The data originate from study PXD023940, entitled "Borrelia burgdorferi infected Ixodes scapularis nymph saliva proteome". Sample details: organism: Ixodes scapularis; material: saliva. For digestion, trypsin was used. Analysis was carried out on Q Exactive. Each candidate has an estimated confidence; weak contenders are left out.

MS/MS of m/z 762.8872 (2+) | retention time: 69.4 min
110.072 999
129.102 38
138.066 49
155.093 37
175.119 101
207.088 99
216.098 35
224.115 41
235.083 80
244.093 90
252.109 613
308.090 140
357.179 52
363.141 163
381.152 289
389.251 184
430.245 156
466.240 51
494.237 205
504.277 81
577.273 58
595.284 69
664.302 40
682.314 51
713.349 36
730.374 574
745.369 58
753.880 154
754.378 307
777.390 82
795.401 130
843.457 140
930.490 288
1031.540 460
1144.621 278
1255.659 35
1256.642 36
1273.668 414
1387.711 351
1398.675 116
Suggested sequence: HNELTSLPEDLTR - confident
Chemical formula: C64H105N19O24
Calculated mass: 1523.7580 Da
Intensity explained: 90%
Cleavages seen: 10 of 12
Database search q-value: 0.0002
Labelled peaks:
  110.072 imm(H)
  175.119 y1
  216.098 int NE-CO
  224.115 a2
  235.083 b2-NH3
  244.093 int NE
  252.109 b2
  357.179 y6-NH3²⁺
  363.141 b3-H2O
  381.152 b3
  389.251 y3
  466.240 a4
  494.237 b4
  504.277 y4
  577.273 b5-H2O
  595.284 b5
  664.302 b6-H2O
  682.314 b6
  713.349 y6-NH3
  730.374 y6
  753.880 prec-H2O²⁺
  754.378 prec-NH3²⁺
  777.390 b7-H2O
  795.401 b7
  843.457 y7
  930.490 y8
  1031.540 y9
  1144.621 y10
  1255.659 y11-H2O
  1256.642 y11-NH3
  1273.668 y11
  1387.711 y12